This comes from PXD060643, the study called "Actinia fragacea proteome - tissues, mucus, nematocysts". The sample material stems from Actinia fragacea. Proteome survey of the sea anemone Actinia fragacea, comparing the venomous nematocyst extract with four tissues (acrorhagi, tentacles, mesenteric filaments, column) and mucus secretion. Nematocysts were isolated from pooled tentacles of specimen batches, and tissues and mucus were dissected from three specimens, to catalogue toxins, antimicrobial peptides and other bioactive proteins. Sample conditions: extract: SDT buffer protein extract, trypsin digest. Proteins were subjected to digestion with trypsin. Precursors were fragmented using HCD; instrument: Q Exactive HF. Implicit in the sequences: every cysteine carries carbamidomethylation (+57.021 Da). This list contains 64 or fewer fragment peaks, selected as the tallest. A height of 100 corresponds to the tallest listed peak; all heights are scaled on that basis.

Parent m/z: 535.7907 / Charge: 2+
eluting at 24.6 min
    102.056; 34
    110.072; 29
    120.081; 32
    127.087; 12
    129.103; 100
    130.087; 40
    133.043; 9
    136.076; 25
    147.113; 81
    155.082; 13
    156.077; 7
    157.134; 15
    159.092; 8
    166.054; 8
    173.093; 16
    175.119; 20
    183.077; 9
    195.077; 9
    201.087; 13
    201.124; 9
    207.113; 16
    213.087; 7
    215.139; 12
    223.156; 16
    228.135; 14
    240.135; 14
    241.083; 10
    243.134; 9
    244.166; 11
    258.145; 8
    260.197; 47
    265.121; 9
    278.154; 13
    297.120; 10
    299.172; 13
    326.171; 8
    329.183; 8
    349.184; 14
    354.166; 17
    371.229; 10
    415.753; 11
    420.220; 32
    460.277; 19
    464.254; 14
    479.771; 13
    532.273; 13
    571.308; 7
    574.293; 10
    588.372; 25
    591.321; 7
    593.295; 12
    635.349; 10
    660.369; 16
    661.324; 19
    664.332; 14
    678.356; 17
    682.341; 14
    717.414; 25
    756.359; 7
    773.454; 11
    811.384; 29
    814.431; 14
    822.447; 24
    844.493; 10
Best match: [Gln->pyro-Glu]-QEIEKAEIK, almost certain, 99%
Elemental formula: C47H79N11O17 | Error: +1.2 ppm | Cleavages seen: 7 of 8 | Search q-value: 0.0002 | Protein match: Tropomyosin-1-like (LOC116307355, A0A6P8J928) | Measured neutral mass: 1069.567 Da | Order taken from the database: Q1-E2
Fragment assignments: immonium E at 102.06; y1-H2O at 129.10; y1-NH3 at 130.09; y1 at 147.11; a2 at 213.09; b2 at 241.08; y2 at 260.20; a3 at 326.17; int EKA at 329.18; b3 at 354.17; y3-H2O at 371.23; y7²⁺ at 415.75; y4 at 460.28; y5 at 588.37; b5-H2O at 593.30; b6-H2O at 664.33; b6 at 682.34; y6 at 717.41; b7 at 811.38